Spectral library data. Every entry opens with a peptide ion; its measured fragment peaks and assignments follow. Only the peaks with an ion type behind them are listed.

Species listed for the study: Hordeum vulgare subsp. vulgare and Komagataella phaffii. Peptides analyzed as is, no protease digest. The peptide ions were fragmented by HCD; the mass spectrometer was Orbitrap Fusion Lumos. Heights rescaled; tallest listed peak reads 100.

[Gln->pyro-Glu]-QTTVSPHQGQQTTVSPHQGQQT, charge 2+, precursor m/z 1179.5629
110.0712/15.10 [imm(H)]
207.1240/23.37 [internal PH-CO]
235.1196/44.99 [internal PH]
266.1247/18.27 [internal HQ]
363.1783/28.10 [internal PHQ]
385.2091/14.96 [a(4)]
413.2025/15.97 [b(4)]
450.2101/14.74 [internal SPHQ]
500.2400/24.20 [b(5)]
548.2575/17.24 [internal PHQGQ]
561.2645/24.26 [y(5)]
676.3184/23.39 [internal PHQGQQ]
698.3235/62.37 [y(6)]
706.3505/21.82 [a(7)]
734.3516/48.41 [b(7)]
778.3588/11.77 [y(7)-NH3]
795.3763/100.00 [y(7)]
862.4096/67.94 [b(8)]
881.4192/23.51 [y(16)²⁺]
882.4120/48.33 [y(8)]
899.4315/22.22 [b(17)²⁺]
919.4224/23.07 [b(9)]
921.4417/15.09 [y(17)-NH3²⁺]
929.9471/49.92 [y(17)²⁺]
963.4625/45.39 [b(18)²⁺]
973.4576/12.36 [y(18)²⁺]
981.4789/15.28 [y(9)]
991.9714/12.47 [b(19)²⁺]
1047.4884/54.34 [b(10)]
1056.0020/31.36 [b(20)²⁺]
1064.5154/43.44 [y(10)-H2O]
1082.5243/19.80 [y(10)]
1120.0228/24.14 [b(21)²⁺]
1170.5610/28.54 [parent-H2O²⁺]
1171.0443/33.15 [parent-NH3²⁺]
1175.5537/28.80 [b(11)]
1183.5651/12.08 [y(11)]
1276.5911/11.61 [b(12)]
1311.6179/12.43 [y(12)]
1359.6276/18.36 [b(13)-H2O]
1377.6381/25.40 [b(13)]
1458.7018/21.94 [b(14)-H2O]
1476.7145/32.10 [b(14)]
1496.7102/42.24 [y(14)]
1545.7244/27.65 [b(15)-H2O]
1563.7439/31.78 [b(15)]
1624.7750/14.88 [y(15)]
1797.8534/12.09 [b(17)]
Estimated confidence: 99%

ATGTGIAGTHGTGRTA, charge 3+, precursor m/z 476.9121
110.0712/91.99 [imm(H)]
131.0816/20.53 [internal TG-CO]
145.0971/65.04 [a(2)]
155.0814/25.76 [b(2)-H2O]
159.0760/22.88 [internal TG]
173.0922/55.91 [b(2)]
212.1032/22.95 [b(3)-H2O]
350.1814/30.96 [y(7)²⁺]
429.2180/34.81 [y(9)²⁺]
455.7307/15.82 [y(10)-H2O²⁺]
464.7354/100.00 [y(10)²⁺]
505.2738/17.85 [y(5)]
521.2752/30.96 [y(11)²⁺]
549.7881/72.85 [y(12)²⁺]
562.2945/68.26 [y(6)]
600.3119/38.53 [y(13)²⁺]
611.3121/13.18 [b(8)-H2O]
619.8207/41.60 [b(14)²⁺]
628.8245/86.52 [y(14)²⁺]
661.3344/12.20 [b(15)-H2O²⁺]
679.3539/20.76 [y(15)²⁺]
699.3561/48.61 [y(7)]
800.4058/17.15 [y(8)]
857.4249/63.77 [y(9)]
928.4634/74.27 [y(10)]
1098.5703/15.59 [y(12)]
Estimated confidence: 99%

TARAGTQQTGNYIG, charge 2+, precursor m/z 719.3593
101.0703/9.35 [imm(Q)]
136.0750/100.00 [imm(Y)]
159.0755/10.67 [internal GT]
172.0709/7.50 [internal GN]
173.0912/6.81 [b(2)]
189.1227/17.49 [y(2)]
230.1127/7.28 [internal TQ]
249.1595/16.83 [internal YI-CO]
273.1191/16.08 [internal TGN]
277.1542/11.49 [internal YI]
329.1927/11.24 [b(3)]
335.1360/18.80 [internal GNY]
407.7119/7.63 [b(8)²⁺]
436.1836/10.23 [internal TGNY]
449.2301/10.55 [b(9)-H2O²⁺]
457.2504/7.75 [b(5)]
458.2369/13.82 [b(9)²⁺]
477.7424/9.41 [b(10)-H2O²⁺]
486.7482/8.43 [b(10)²⁺]
534.7594/12.43 [b(11)-H2O²⁺]
535.2566/14.58 [b(11)-NH3²⁺]
543.7687/20.01 [b(11)²⁺]
558.2985/12.70 [b(6)]
616.2960/13.90 [b(12)-H2O²⁺]
616.7909/18.59 [b(12)-NH3²⁺]
625.3015/95.26 [b(12)²⁺]
658.3663/7.07 [a(7)]
686.3616/37.13 [b(7)]
786.4215/17.69 [a(8)]
814.4191/54.83 [b(8)]
887.4688/16.02 [a(9)]
915.4638/29.13 [b(9)]
972.4896/25.22 [b(10)]
1058.5312/19.30 [a(11)]
1069.5100/10.72 [b(11)-NH3]
1086.5325/93.75 [b(11)]
1221.6006/57.96 [a(12)]
1249.5967/61.82 [b(12)]
Estimated confidence: 99%